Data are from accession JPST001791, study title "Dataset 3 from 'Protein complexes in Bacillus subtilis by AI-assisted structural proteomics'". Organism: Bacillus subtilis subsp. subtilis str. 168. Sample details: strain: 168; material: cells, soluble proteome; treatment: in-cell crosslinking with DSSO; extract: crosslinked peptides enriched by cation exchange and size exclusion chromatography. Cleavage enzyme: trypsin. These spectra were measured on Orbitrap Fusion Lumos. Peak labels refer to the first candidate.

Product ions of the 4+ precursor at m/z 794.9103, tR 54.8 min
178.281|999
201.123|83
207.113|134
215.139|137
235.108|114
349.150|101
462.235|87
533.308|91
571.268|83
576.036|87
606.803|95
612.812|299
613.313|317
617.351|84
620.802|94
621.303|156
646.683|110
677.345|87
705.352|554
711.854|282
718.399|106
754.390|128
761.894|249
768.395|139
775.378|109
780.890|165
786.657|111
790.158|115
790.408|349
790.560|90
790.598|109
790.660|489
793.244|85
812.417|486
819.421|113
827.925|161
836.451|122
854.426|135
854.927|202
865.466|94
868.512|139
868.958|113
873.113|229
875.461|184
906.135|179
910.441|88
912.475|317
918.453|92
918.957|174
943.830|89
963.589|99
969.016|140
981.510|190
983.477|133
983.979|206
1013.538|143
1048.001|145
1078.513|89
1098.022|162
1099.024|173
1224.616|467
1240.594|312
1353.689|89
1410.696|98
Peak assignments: 201.123 (internal IS); 207.113 (a(2)); 215.139 (internal LT); 235.108 (b(2)); 349.150 (b(3)); 462.235 (b(4)); 571.268 (b(10) 2+); 612.812 (y(10) 2+); 613.313 (y(10) 2+ M+1); 617.351 (y(5)); 620.802 (b(11) 2+); 677.345 (b(12) 2+); 705.352 (y(12) 2+); 711.854 (b(13)-H2O 2+); 718.399 (y(6)); 761.894 (y(13) 2+); 768.395 (b(14)-H2O 2+); 790.408 (prec-H2O 4+); 790.660 (prec-NH3 4+); 812.417 (y(14) 2+); 827.925 (b(15) 2+); 865.466 (y(7)); 868.958 (y(15) 2+); 875.461 (b(16)-H2O 2+); 912.475 (y(16) 2+); 969.016 (y(17) 2+); 981.510 (y(26) 3+); 1224.616 (y(10)); 1240.594 (b(11)); 1353.689 (b(12))
Sequence: FSNLVAQHEDVISLTIGQPDFFTPHHVK (99%)
Precursor error: +0.9 ppm
Explained intensity: 55%
Backbone bonds with an ion: 14 of 27
Taxon: Bacillus subtilis